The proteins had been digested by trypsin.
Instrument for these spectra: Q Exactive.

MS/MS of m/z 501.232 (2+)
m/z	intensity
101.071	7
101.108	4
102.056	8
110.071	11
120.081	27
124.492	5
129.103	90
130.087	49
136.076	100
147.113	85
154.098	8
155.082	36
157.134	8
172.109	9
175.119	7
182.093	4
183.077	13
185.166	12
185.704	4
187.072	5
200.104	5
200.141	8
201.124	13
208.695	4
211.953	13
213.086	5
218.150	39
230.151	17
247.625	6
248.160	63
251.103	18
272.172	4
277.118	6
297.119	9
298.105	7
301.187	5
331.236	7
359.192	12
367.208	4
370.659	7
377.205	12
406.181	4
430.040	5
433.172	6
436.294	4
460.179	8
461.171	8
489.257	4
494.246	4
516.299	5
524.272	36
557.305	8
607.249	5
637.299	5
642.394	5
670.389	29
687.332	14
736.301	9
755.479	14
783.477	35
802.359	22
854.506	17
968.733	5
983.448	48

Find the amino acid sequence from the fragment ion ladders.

In neutral form, the 2+ precursor at m/z 501.232 has a mass of 1000.449 Da.

y ions in order from the C-terminus, measured from water plus a proton (19.018):
y1 147.113: +128.095 = K
y2 248.160: +101.047 = T
y3 377.205: +129.045 = E
y4 524.272: +147.067 = F
y5 687.332: +163.060 = Y
y6 802.359: +115.027 = D
Gap between the last y ion and the whole peptide (MH+): 199.10 = perhaps A + Q (order unknown)

So far the sequence reads [199.10 Da]DYFETK, with masses in place of the unread parts.

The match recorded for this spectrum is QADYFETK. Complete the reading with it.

QA accounts for the 199.10 gap (calc. 199.096).
The whole peptide comes to 1000.450 Da, against 1000.449 measured.

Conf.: firm
What each peak is:
147.113  y1
248.160  y2
377.205  y3
524.272  y4
687.332  y5
802.359  y6
200.104  b2
129.103  y1-H2O
130.087  y1-NH3
230.151  y2-H2O
359.192  y3-H2O
182.093  b2-H2O
183.077  b2-NH3
297.119  b3-H2O
298.105  b3-NH3
460.179  b4-H2O
461.171  b4-NH3
607.249  b5-H2O
736.301  b6-H2O
101.071  a1
172.109  a2
187.072  int AD
277.118  int FE
101.108  immonium K
102.056  immonium E
120.081  immonium F
136.076  immonium Y